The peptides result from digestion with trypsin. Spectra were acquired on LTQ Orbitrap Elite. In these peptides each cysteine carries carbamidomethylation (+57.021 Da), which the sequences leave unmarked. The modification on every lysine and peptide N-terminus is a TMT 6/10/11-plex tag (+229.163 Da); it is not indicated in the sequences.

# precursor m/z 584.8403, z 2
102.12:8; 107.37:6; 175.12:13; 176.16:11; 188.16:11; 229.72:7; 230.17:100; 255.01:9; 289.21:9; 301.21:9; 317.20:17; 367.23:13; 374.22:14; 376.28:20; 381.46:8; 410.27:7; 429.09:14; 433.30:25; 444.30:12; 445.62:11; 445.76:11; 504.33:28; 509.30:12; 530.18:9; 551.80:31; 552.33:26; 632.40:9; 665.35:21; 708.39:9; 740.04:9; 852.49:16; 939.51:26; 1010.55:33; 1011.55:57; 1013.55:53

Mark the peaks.
intact tag 230.17
y3 504.33
y2 433.30
b4 665.35
y1 376.28
b1 317.20
y6 852.49
b2 374.22
a3 509.30
y4 632.40
a1 289.21

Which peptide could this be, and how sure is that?
  SGYQAGK, 99%

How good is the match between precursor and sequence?
Since the calculated m/z is 584.8400, the error works out to +0.6 ppm.